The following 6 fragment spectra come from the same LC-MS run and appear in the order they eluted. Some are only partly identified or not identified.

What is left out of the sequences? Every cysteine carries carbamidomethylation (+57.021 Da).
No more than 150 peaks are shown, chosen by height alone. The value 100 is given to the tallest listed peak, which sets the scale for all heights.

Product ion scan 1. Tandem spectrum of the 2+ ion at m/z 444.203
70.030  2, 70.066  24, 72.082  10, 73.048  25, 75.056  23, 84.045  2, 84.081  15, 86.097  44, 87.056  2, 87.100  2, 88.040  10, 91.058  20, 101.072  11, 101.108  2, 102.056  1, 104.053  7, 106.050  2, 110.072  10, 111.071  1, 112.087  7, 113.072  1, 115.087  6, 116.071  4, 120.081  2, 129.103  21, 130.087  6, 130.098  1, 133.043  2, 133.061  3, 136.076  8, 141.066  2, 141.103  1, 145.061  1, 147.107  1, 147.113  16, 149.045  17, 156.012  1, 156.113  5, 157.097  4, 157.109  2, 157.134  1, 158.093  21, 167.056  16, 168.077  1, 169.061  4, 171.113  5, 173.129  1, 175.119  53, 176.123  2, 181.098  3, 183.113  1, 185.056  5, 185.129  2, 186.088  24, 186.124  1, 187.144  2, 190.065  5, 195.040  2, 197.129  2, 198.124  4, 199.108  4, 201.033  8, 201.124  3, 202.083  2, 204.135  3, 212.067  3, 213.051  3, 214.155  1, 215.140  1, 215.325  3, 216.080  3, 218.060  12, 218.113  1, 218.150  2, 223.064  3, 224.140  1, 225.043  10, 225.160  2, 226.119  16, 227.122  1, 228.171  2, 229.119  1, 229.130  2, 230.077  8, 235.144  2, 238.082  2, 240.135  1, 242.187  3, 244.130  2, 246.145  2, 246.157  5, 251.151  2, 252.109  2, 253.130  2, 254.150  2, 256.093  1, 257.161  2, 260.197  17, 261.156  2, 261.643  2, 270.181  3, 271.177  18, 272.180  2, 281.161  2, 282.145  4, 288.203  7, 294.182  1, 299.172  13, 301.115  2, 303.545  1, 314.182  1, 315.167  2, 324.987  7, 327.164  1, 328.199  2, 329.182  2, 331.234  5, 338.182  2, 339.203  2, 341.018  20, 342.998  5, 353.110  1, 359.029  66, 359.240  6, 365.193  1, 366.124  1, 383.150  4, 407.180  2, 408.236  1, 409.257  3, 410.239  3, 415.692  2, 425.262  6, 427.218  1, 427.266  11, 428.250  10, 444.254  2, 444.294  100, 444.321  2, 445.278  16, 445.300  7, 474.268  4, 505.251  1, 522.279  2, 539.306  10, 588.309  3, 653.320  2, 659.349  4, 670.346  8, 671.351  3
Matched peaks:
* 175.119 = y1
* 288.203 = y2
* 425.262 = y3
* 539.306 = y4
* 670.346 = y5
* 415.692 = y6²⁺
* 218.060 = b2
* 157.109 = y1-H2O
* 158.093 = y1-NH3
* 271.177 = y2-NH3
* 408.236 = y3-NH3
* 522.279 = y4-NH3
* 261.643 = y4-NH3²⁺
* 653.320 = y5-NH3
* 327.164 = y5-NH3²⁺
* 407.180 = y6-NH3²⁺
* 190.065 = a2
* 365.193 = int. NHL
* 383.150 = int. MNH
* 86.097 = immonium L/I
* 87.056 = immonium N
* 104.053 = immonium M
* 110.072 = immonium H
* 112.087 = immonium R-NH3
* 133.043 = immonium C(cam)
* 87.100 = immonium L/I 13C
* 176.123 = y1 13C
* 272.180 = y2-NH3 13C
* 671.351 = y5 13C
Best match: GCMNHLR - 99%

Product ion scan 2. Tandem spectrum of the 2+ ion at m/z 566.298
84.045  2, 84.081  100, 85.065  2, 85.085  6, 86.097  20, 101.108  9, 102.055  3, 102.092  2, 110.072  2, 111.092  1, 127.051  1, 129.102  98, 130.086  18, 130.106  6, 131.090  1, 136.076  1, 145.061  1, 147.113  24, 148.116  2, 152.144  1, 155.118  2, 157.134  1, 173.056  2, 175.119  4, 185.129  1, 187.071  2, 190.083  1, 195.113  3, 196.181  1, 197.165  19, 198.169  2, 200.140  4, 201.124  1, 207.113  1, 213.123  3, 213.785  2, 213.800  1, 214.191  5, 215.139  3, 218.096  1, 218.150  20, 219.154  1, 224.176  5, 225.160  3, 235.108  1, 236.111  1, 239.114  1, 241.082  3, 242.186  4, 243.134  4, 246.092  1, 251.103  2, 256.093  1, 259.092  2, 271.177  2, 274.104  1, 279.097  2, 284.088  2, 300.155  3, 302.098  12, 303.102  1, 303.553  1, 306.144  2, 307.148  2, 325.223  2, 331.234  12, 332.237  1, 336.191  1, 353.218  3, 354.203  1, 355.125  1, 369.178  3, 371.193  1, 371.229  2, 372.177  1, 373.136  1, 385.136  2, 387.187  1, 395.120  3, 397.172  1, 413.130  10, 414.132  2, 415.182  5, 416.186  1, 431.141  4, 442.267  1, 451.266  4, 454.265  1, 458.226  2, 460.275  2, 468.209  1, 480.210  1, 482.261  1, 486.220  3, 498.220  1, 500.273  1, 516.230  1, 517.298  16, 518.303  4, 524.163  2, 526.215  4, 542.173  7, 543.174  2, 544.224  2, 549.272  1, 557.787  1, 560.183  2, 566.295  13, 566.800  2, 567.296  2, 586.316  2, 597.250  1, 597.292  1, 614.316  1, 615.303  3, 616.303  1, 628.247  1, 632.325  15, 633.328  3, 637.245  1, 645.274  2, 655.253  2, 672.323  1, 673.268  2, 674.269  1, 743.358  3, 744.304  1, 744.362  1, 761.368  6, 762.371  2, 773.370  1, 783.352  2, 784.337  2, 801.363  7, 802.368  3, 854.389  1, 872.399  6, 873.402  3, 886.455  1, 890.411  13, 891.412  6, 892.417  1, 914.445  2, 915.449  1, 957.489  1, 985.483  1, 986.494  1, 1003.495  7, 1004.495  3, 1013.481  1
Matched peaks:
* 147.113 = y1
* 218.150 = y2
* 331.234 = y3
* 460.275 = y4
* 517.298 = y5
* 632.325 = y6
* 761.368 = y7
* 890.411 = y8
* 1003.495 = y9
* 242.186 = b2
* 371.229 = b3
* 500.273 = b4
* 615.303 = b5
* 672.323 = b6
* 801.363 = b7
* 914.445 = b8
* 985.483 = b9
* 129.102 = y1-H2O
* 130.086 = y1-NH3
* 200.140 = y2-H2O
* 201.124 = y2-NH3
* 442.267 = y4-H2O
* 614.316 = y6-H2O
* 743.358 = y7-H2O
* 872.399 = y8-H2O
* 224.176 = b2-H2O
* 225.160 = b2-NH3
* 353.218 = b3-H2O
* 354.203 = b3-NH3
* 482.261 = b4-H2O
* 597.292 = b5-H2O
* 783.352 = b7-H2O
* 784.337 = b7-NH3
* 101.108 = a1
* 214.191 = a2
* 773.370 = a7
* 886.455 = a8
* 957.489 = a9
* 557.787 = parent-NH3²⁺
* 566.295 = parent²⁺
* 284.088 = int. EN[Deamidated]G-H2O
* 300.155 = int. GEL
* 302.098 = int. EN[Deamidated]G
* 371.193 = int. GELA
* 372.177 = int. IEE
* 415.182 = int. N[Deamidated]GEL
* 431.141 = int. EEN[Deamidated]G
* 84.045 = immonium E-H2O
* 84.081 = immonium K-NH3
* 86.097 = immonium L/I
* 102.055 = immonium E
* 85.085 = immonium K-NH3 13C
* 130.106 = y1-H2O 13C
* 131.090 = y1-NH3 13C
* 148.116 = y1 13C
* 219.154 = y2 13C
* 303.102 = int. EN[Deamidated]G 13C
* 332.237 = y3 13C
* 416.186 = int. N[Deamidated]GEL 13C
* 518.303 = y5 13C
* 566.800 = parent²⁺ 13C
* 616.303 = b5 13C
* 633.328 = y6 13C
* 744.362 = y7-H2O 13C
* 762.371 = y7 13C
* 802.368 = b7 13C
* 873.402 = y8-H2O 13C
* 891.412 = y8 13C
* 892.417 = y8 13C2
* 915.449 = b8 13C
* 986.494 = b9 13C
* 1004.495 = y9 13C
Best match: KIEEN[Deamidated]GELAK - 99%

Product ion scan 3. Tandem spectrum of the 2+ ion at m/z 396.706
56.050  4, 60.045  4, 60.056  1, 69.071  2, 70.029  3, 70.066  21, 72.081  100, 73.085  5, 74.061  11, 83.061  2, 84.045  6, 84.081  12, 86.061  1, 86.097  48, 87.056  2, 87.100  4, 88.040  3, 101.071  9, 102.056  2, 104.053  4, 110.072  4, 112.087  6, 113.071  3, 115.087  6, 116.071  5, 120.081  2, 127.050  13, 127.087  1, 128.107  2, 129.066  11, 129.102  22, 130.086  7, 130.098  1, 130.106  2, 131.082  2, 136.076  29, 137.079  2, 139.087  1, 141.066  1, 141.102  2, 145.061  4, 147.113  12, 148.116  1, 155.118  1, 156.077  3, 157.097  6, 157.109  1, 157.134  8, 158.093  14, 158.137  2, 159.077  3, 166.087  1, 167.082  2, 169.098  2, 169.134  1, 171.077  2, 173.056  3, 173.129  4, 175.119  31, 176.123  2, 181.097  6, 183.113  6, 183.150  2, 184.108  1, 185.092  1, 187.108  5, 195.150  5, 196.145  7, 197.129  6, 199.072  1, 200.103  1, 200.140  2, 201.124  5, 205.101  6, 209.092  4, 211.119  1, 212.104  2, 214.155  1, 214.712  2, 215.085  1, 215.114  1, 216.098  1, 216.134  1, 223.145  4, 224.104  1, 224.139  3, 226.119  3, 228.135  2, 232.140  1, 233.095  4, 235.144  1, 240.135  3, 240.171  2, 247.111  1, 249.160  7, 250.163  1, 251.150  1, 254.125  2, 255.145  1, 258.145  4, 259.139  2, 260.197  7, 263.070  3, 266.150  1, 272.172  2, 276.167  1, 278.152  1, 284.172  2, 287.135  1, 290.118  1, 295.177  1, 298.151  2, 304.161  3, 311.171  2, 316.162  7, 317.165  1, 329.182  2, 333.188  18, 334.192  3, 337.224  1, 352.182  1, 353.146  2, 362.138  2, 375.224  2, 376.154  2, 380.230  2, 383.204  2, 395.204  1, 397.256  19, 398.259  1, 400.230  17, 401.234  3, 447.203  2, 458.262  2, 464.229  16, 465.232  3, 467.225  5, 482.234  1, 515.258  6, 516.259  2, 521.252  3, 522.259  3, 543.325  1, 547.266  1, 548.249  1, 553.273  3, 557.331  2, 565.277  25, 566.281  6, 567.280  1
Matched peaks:
* 175.119 = y1
* 276.167 = y2
* 333.188 = y3
* 464.229 = y4
* 565.277 = y5
* 129.066 = b2
* 228.135 = b3
* 329.182 = b4
* 157.109 = y1-H2O
* 158.093 = y1-NH3
* 259.139 = y2-NH3
* 316.162 = y3-NH3
* 447.203 = y4-NH3
* 224.104 = y4-NH3²⁺
* 547.266 = y5-H2O
* 548.249 = y5-NH3
* 352.182 = y7-H2O²⁺
* 311.171 = b4-H2O
* 101.071 = a2
* 200.140 = a3
* 240.135 = int. GVT-H2O
* 258.145 = int. GVT
* 290.118 = int. TMG
* 72.081 = immonium V
* 74.061 = immonium T
* 104.053 = immonium M
* 112.087 = immonium R-NH3
* 73.085 = immonium V 13C
* 176.123 = y1 13C
* 317.165 = y3-NH3 13C
* 334.192 = y3 13C
* 465.232 = y4 13C
* 566.281 = y5 13C
* 567.280 = y5 13C2
Best match: AGVTMGTR - 95%

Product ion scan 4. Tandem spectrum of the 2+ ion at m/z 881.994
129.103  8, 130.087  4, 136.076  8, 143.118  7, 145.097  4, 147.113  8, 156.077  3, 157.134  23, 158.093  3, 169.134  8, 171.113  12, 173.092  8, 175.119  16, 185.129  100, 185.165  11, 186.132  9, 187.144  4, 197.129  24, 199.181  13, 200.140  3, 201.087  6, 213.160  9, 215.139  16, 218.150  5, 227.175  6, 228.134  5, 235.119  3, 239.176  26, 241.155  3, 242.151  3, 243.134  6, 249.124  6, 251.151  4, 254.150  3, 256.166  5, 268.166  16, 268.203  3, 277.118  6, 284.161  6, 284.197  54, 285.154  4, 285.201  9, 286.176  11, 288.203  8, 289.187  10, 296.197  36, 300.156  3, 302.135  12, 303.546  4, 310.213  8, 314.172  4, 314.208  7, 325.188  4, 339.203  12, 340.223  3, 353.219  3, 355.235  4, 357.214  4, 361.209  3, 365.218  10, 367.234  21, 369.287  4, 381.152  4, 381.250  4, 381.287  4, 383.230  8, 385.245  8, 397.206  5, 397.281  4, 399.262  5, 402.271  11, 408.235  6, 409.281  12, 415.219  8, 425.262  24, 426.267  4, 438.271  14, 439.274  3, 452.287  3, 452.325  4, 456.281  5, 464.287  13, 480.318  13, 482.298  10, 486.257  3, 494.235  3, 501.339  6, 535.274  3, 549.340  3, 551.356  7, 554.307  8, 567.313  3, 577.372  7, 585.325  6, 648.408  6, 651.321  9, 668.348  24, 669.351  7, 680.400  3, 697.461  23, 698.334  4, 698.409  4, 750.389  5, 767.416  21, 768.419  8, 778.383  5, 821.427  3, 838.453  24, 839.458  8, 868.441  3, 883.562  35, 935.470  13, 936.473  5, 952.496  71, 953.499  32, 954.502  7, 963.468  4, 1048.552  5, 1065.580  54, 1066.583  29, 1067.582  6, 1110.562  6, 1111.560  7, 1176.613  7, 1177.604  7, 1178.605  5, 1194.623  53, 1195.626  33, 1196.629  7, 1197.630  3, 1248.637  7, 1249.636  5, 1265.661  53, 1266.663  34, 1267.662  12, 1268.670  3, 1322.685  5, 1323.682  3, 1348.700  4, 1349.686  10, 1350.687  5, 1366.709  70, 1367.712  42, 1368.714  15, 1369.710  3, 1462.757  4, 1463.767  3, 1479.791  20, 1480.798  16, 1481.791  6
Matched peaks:
* 175.119 = y1
* 288.203 = y2
* 425.262 = y3
* 554.307 = y4
* 668.348 = y5
* 767.416 = y6
* 838.453 = y7
* 952.496 = y8
* 1065.580 = y9
* 1194.623 = y10
* 1265.661 = y11
* 1366.709 = y12
* 1479.791 = y13
* 185.129 = b2
* 284.197 = b3
* 397.281 = b4
* 698.409 = b7
* 158.093 = y1-NH3
* 408.235 = y3-NH3
* 651.321 = y5-NH3
* 750.389 = y6-NH3
* 821.427 = y7-NH3
* 935.470 = y8-NH3
* 1048.552 = y9-NH3
* 1176.613 = y10-H2O
* 1177.604 = y10-NH3
* 1248.637 = y11-NH3
* 1348.700 = y12-H2O
* 1349.686 = y12-NH3
* 1462.757 = y13-NH3
* 480.318 = b5-H2O
* 551.356 = b6-H2O
* 680.400 = b7-H2O
* 157.134 = a2
* 369.287 = a4
* 143.118 = int. AV-CO
* 145.097 = int. TA-CO
* 171.113 = int. AV
* 173.092 = int. TA
* 185.165 = int. VL-CO
* 187.144 = int. LT-CO
* 197.129 = int. LT-H2O
* 200.140 = int. IN-CO
* 201.087 = int. AE
* 213.160 = int. VL
* 215.139 = int. LT
* 228.134 = int. IN
* 243.134 = int. EI
* 251.151 = int. HL
* 268.166 = int. LTA-H2O
* 285.154 = int. NAV
* 286.176 = int. LTA
* 296.197 = int. VLT-H2O
* 302.135 = int. TAE
* 314.172 = int. AEI
* 314.208 = int. VLT
* 381.152 = int. NEH
* 385.245 = int. AVLT
* 415.219 = int. LTAE
* 494.235 = int. NEHL
* 186.132 = b2 13C
* 285.201 = b3 13C
* 426.267 = y3 13C
* 669.351 = y5 13C
* 768.419 = y6 13C
* 839.458 = y7 13C
* 936.473 = y8-NH3 13C
* 953.499 = y8 13C
* 954.502 = y8 13C2
* 1066.583 = y9 13C
* 1067.582 = y9 13C2
* 1178.605 = y10-NH3 13C
* 1195.626 = y10 13C
* 1196.629 = y10 13C2
* 1197.630 = y10 13C3
* 1249.636 = y11-NH3 13C
* 1266.663 = y11 13C
* 1267.662 = y11 13C2
* 1268.670 = y11 13C3
* 1350.687 = y12-NH3 13C
* 1367.712 = y12 13C
* 1368.714 = y12 13C2
* 1369.710 = y12 13C3
* 1463.767 = y13-NH3 13C
* 1480.798 = y13 13C
* 1481.791 = y13 13C2
Best match: IAVLTAEINAVNEHLR - 99%

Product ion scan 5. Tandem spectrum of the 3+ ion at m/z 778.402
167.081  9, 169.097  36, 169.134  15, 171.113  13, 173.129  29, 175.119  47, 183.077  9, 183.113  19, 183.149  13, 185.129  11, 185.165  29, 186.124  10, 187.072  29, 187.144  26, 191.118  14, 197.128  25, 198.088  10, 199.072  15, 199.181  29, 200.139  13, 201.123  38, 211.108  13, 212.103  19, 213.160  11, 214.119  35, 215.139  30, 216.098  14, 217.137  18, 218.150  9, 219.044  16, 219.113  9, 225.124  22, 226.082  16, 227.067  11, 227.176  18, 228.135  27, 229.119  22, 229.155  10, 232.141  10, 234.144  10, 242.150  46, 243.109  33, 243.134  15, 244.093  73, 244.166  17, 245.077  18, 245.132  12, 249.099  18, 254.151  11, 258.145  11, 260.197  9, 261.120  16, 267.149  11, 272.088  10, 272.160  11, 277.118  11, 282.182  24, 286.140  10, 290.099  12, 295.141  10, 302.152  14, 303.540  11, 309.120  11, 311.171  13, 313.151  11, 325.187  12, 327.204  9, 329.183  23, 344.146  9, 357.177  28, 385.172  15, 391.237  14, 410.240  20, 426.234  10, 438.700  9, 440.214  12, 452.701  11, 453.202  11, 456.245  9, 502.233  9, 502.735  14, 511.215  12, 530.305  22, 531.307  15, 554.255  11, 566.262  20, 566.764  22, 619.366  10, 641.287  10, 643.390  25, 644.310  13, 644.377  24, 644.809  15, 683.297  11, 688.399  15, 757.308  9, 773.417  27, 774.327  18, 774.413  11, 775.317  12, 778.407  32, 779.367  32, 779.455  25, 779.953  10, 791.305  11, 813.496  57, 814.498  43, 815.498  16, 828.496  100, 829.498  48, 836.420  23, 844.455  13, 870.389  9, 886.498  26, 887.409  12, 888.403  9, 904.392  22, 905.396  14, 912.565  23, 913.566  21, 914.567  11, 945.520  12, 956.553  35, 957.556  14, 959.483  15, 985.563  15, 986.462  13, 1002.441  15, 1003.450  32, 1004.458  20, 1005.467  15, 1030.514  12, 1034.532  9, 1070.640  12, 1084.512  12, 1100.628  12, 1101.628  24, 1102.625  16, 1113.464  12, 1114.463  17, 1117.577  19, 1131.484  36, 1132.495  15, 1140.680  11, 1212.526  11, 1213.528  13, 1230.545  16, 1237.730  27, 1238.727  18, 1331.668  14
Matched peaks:
* 175.119 = y1
* 530.305 = y5
* 643.390 = y6
* 813.496 = y8
* 912.565 = y9
* 1100.628 = y11
* 791.305 = b7
* 904.392 = b8
* 452.701 = b8²⁺
* 502.233 = b9²⁺
* 566.262 = b10²⁺
* 644.310 = b12²⁺
* 453.202 = b8²⁺ 13C
* 502.735 = b9²⁺ 13C
* 531.307 = y5 13C
* 566.764 = b10²⁺ 13C
* 644.809 = b12²⁺ 13C
* 814.498 = y8 13C
* 815.498 = y8 13C2
* 905.396 = b8 13C
* 913.566 = y9 13C
* 914.567 = y9 13C2
* 1101.628 = y11 13C
* 1102.625 = y11 13C2
Best match: GQSHHEDLVQVGMVGLIGAINR via the M+3 peak - 50%; alternatively GQSHHEDLVQ[Deamidated]VGMVGLIGAINR via the M+2 peak - 40%

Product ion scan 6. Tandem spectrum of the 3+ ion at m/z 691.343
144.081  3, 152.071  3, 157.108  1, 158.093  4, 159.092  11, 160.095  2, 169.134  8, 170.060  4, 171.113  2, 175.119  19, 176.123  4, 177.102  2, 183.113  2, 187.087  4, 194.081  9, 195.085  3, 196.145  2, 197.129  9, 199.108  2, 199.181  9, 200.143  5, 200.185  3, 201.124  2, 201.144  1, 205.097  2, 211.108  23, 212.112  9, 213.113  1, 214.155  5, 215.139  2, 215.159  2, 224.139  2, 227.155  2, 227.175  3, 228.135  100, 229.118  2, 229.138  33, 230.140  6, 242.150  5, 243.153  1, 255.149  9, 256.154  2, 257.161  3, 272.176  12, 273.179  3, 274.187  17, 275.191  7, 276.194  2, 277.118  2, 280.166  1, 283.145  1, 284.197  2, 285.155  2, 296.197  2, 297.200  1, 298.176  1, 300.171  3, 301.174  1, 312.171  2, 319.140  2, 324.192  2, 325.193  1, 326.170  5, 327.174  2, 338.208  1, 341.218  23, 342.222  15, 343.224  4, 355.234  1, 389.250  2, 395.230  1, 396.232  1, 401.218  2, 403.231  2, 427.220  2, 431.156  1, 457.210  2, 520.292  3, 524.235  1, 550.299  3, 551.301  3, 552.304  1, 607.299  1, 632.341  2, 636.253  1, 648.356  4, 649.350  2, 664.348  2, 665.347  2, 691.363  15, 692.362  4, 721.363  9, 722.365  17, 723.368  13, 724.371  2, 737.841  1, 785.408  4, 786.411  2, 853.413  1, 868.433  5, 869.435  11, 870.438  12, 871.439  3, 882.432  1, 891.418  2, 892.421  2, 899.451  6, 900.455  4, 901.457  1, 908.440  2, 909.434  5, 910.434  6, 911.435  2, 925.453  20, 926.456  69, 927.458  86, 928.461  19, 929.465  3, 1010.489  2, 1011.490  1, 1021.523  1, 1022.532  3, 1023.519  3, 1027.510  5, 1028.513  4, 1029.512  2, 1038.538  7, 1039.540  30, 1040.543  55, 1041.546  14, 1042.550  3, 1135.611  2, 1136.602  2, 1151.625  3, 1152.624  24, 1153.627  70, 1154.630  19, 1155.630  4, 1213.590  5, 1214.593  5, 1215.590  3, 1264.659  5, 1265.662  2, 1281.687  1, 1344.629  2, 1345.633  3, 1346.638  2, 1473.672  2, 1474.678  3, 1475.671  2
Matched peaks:
* 175.119 = y1
* 389.250 = y3
* 520.292 = y4
* 648.356 = y5
* 785.408 = y6
* 899.451 = y7
* 1027.510 = y8
* 1213.590 = y9
* 607.299 = y9²⁺
* 1344.629 = y10
* 1473.672 = y11
* 300.171 = b2
* 401.218 = b3
* 157.108 = y1-H2O
* 158.093 = y1-NH3
* 882.432 = y7-NH3
* 1010.489 = y8-NH3
* 272.176 = a2
* 159.092 = immonium W
* 160.095 = immonium W 13C
* 176.123 = y1 13C
* 273.179 = a2 13C
* 301.174 = b2 13C
* 786.411 = y6 13C
* 900.455 = y7 13C
* 901.457 = y7 13C2
* 1011.490 = y8-NH3 13C
* 1028.513 = y8 13C
* 1029.512 = y8 13C2
* 1214.593 = y9 13C
* 1215.590 = y9 13C2
* 1345.633 = y10 13C
* 1346.638 = y10 13C2
* 1474.678 = y11 13C
* 1475.671 = y11 13C2
Best match: WLTPVEMWQNHQMTLR via the M+2 peak - 90%

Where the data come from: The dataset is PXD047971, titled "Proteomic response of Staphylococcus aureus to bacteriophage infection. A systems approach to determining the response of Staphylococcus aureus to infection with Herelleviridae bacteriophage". Taxon: Staphylococcus aureus. Sample conditions: strain: SA191REV (sequence type 239); material: cells; medium: LB. Digestion: trypsin. Data acquired on Q Exactive HF.